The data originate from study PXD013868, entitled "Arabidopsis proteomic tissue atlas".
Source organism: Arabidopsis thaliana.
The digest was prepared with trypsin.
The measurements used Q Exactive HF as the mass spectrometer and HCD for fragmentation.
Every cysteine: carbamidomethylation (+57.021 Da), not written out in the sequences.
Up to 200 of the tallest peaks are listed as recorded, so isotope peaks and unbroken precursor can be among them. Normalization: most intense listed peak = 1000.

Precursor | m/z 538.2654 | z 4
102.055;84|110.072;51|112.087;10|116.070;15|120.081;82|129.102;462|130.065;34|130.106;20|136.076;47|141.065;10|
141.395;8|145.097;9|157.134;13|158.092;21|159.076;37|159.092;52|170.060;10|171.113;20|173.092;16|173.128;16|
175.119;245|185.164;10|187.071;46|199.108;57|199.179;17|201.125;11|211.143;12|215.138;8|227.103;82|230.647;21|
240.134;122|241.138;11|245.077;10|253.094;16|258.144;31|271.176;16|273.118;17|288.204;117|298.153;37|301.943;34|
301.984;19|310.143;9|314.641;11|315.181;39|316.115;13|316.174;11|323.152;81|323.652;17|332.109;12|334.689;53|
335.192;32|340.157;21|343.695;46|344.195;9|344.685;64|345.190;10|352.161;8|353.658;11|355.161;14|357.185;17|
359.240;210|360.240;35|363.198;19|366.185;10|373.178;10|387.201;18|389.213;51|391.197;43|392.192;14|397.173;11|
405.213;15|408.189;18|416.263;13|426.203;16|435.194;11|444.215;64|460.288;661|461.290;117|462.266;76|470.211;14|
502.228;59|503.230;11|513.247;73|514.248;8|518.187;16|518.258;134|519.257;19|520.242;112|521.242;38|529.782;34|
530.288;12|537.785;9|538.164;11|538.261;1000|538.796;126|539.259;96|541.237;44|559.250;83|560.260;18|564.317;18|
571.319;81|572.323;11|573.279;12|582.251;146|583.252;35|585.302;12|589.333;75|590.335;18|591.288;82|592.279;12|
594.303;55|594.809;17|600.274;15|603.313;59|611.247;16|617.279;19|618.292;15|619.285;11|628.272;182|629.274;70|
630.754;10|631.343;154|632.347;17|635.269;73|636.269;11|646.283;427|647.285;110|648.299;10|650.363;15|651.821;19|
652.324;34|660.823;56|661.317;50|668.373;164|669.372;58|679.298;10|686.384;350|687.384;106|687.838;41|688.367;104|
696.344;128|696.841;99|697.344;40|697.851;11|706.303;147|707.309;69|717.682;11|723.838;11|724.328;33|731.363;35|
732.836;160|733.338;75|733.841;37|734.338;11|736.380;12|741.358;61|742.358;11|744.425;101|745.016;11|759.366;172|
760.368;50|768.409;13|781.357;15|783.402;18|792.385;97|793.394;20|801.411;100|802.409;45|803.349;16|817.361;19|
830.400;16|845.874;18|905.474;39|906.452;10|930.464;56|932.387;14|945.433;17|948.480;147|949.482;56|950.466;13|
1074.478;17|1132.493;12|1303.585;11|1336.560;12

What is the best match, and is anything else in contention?
1) KWEDSIADEKFDPETALR (0.99)

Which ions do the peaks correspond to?
538.261 prec++++ | 460.288 y4 | 646.283 b5 | 686.384 y6 | 175.119 y1 | 359.240 y3 | 628.272 b5-H2O | 759.366 b6 | 668.373 y6-H2O | 732.836 b12++ | 948.480 y8 | 696.344 y12++ | 240.134 internal EK-H2O | 288.204 y2 | 461.290 y4 13C | 520.242 internal DEKF | 647.285 b5 13C | 687.384 y6 13C | 801.411 y7 | 696.841 y12++ 13C | 102.055 Imm-E | 559.250 b4 | 120.081 Imm-F | 227.103 internal PE | 571.319 y5-H2O | 733.338 b12++ 13C | 589.333 y5 | 629.274 b5-H2O 13C | 741.358 b6-H2O | 603.313 y10++ | 669.372 y6-H2O 13C | 199.108 internal PE-CO | 660.823 y11++ | 930.464 y8-H2O | 949.482 y8 13C | 594.303 y10-H2O++ | 334.689 y6-H2O++ | 159.092 Imm-W | 760.368 b6 13C | 343.695 y6++ | 187.071 internal AD | 802.409 a7 | 541.237 b4-H2O | 391.197 internal KFD | 697.344 y12++ 13C2 | 315.181 b2 | 521.242 internal DEKF 13C | 159.076 internal AD-CO | 298.153 b2-NH3 | 733.841 b12++ 13C2 | 360.240 y3 13C | 529.782 y9-H2O++ | 724.328 b12-NH3++ | 335.192 y6-H2O++ 13C | 258.144 internal EK | 230.647 y4++ | 158.092 b2++ | 651.821 y11-H2O++ | 387.201 internal EKF-H2O | 590.335 y5 13C | 783.402 y7-H2O | 945.433 b8 | 594.809 y10-H2O++ 13C | 1074.478 b9 | 271.176 y2-NH3 | 173.092 internal TA | 830.400 b7 | 173.128 internal SI-CO | 518.187 internal WEDS | 781.357 b13++ | 618.292 a5 | 405.213 internal EKF | 316.115 internal ADE | 332.109 internal EDS | 530.288 y9-H2O++ 13C | 742.358 b6-H2O 13C | 572.323 y5-H2O 13C | 723.838 b12-H2O++ | 241.138 internal EK-H2O 13C | 734.338 b12++ 13C3 | 201.125 internal SI | 314.641 b5-H2O++ | 697.851 y12++ 13C3 | 112.087 Imm-R-NH3 | 245.077 internal ED | 344.195 y6++ 13C | 145.097 internal TA-CO

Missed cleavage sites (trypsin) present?
2 missed, following K1 and K10.

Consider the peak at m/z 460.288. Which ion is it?
Assignment for m/z 460.288: y4, i.e. the last 4 residues (TALR), charge 1+.

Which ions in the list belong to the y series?
y1, y2, y3, y4, y5, y6, y7, y8, y10, y11 and y12.